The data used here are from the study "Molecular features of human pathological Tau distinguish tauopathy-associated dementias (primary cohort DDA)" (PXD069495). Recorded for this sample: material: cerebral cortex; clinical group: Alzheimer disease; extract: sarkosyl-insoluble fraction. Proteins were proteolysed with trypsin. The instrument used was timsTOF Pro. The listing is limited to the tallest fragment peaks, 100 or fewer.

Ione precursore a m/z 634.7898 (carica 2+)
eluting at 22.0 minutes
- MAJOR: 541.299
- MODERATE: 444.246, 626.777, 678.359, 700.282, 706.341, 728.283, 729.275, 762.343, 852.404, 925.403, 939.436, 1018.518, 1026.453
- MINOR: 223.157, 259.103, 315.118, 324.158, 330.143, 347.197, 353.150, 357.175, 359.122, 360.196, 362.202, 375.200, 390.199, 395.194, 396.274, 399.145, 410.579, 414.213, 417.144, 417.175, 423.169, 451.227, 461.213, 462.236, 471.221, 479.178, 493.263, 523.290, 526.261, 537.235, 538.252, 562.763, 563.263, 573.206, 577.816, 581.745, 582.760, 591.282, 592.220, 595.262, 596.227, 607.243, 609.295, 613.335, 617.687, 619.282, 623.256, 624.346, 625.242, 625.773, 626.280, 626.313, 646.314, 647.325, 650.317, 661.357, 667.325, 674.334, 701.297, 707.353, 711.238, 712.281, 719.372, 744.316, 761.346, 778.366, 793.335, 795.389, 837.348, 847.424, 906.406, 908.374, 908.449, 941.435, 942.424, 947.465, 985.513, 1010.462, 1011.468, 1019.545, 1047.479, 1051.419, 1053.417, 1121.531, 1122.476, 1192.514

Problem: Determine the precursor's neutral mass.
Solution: Evaluating 2 × (m/z − 1.00728) gives 1267.565 Da.

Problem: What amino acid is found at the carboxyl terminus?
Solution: Lysine, symbol K.

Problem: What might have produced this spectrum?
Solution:
#1 SGNASC[Propionamide]HPPEAK	0.99

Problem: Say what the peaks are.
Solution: {"y5": 541.299, "b7": 728.283, "y6": 678.359, "y8": 939.436, "a7": 700.282, "y4": 444.246, "y7": 852.404, "y5-H2O": 523.290, "int(PPE)": 324.158, "b11": 1122.476, "b4": 330.143, "b10": 1051.419, "y8-H2O++": 461.213, "y11++": 591.282, "precursor-NH3++": 626.280, "y9 isotope": 1011.468, "y9": 1010.462, "b5": 417.175, "int(PPEA)": 395.194, "precursor-H2O++": 625.773, "y10++": 562.763, "b6-H2O": 573.206, "y11-NH3++": 582.760, "y3": 347.197, "b7-NH3": 711.238, "b3": 259.103, "int(SC[Propionamide]H)": 399.145}